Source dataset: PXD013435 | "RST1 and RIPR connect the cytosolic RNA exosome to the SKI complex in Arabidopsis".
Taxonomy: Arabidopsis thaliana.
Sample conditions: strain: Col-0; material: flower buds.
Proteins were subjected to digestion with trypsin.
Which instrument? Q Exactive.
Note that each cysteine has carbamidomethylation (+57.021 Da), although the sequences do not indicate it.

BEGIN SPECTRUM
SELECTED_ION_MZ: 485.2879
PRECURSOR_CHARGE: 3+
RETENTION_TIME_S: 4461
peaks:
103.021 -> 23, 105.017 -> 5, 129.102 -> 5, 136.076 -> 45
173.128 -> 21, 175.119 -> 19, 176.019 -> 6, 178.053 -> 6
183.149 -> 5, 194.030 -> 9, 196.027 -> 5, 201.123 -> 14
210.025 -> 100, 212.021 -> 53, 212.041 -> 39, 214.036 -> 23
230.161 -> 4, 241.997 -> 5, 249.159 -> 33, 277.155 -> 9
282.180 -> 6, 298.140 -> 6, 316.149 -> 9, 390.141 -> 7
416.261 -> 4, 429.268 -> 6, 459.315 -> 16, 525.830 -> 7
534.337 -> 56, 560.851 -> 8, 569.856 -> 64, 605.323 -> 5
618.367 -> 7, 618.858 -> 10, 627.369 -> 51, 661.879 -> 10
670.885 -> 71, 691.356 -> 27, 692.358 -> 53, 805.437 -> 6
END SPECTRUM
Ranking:
1. LSDAPLAIVDKRR (0.99)
Molecular formula: C63H112N20O19; Monoisotopic mass: 1452.8413 Da; Precursor error: +0.4 ppm; Backbone bonds with an ion: 7 of 12; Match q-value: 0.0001
Peaks accounted for: 173.128: a2; 175.119: y1; 201.123: b2; 230.161: y3^2; 282.180: int. APL; 298.140: b3-H2O; 316.149: b3; 429.268: y7^2; 459.315: y3; 534.337: y9^2; 560.851: y10-H2O^2; 569.856: y10^2; 618.367: y11-H2O^2; 618.858: y11-NH3^2; 627.369: y11^2; 661.879: y12-H2O^2; 670.885: y12^2